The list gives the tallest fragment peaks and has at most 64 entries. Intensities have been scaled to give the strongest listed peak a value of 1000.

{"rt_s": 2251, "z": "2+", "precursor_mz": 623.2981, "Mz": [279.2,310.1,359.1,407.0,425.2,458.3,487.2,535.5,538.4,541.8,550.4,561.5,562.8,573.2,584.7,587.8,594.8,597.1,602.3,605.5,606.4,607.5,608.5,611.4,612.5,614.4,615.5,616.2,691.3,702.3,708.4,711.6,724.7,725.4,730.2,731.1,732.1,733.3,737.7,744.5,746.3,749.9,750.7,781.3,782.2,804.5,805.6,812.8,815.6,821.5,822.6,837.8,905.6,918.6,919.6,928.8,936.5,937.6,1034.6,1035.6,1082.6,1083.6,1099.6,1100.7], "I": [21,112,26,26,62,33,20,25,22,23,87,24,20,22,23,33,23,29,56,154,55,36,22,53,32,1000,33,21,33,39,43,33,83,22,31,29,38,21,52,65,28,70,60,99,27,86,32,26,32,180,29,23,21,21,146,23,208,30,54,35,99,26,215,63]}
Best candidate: QFREFLDYQ (confidence 0.99)
PTMs: none
Monoisotopic mass: 1244.5826 Da
Explained intensity: 58%
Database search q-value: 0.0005
Protein: HTH-type transcriptional regulator SinR (sinR, P06533)
Position in protein: 94-102
Protein's organism: Bacillus subtilis
Observed mass: 1244.582 Da
Order not shown by the fragments: Q1-E4
Marked peaks: 310.1 [y2] | 425.2 [y3] | 538.4 [y4] | 550.4 [b8^2+ or y8-H2O^2+] | 561.5 [b4] | 614.4 [prec-H2O^2+] | 691.3 [b5-NH3] | 708.4 [b5] | 804.5 [b6-NH3] | 805.6 [b6-NH3 13C] | 821.5 [b6] | 822.6 [b6 13C] | 919.6 [b7-NH3] | 936.5 [b7] | 937.6 [b7 13C] | 1082.6 [b8-NH3] | 1083.6 [b8-NH3 13C] | 1099.6 [b8]

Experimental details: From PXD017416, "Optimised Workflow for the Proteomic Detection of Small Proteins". Species: Bacillus subtilis subsp. subtilis str. 168. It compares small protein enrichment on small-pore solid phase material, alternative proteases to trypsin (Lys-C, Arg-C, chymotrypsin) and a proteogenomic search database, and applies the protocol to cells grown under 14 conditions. Protease for the digest: trypsin. Peptides were fragmented with CID. Fragment masses are of low resolution, good to about 0.5 m/z.